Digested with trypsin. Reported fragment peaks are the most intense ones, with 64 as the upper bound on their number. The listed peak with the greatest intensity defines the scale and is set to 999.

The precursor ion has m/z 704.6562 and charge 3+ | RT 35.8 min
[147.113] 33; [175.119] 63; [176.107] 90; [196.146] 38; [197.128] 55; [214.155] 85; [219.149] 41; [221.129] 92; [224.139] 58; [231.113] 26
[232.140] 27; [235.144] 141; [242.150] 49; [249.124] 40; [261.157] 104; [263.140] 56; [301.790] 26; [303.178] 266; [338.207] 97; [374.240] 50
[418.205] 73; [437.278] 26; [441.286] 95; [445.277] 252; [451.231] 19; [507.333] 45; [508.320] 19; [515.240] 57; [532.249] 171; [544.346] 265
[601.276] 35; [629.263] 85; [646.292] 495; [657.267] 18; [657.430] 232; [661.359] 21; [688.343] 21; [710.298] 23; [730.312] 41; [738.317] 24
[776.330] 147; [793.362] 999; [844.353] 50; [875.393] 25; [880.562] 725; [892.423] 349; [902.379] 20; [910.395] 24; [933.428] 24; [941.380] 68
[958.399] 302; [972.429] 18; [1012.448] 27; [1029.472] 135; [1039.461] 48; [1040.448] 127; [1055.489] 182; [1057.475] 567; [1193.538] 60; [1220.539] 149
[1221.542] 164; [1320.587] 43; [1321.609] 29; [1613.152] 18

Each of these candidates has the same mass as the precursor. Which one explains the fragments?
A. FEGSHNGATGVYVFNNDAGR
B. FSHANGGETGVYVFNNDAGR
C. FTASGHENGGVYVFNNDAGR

C (FTASGHENGGVYVFNNDAGR).

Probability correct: 99%
Marked peaks:
mz,ion
793.362,y7
1057.475,b11
646.292,y6
892.423,y8
958.399,b10
303.178,y3
1055.489,y9
532.249,y5
1221.542,b12 13C
1220.539,b12
776.330,y7-NH3
235.144,internal-VY-CO
1029.472,a11
1040.448,b11-NH3
221.129,a2
629.263,y6-NH3
418.205,y4
941.380,b10-NH3
175.119,y1
263.140,internal-VY
844.353,b8
1039.461,b11-H2O
730.312,b7
249.124,b2
601.276,b6
232.140,y2
231.113,b2-H2O
875.393,y8-NH3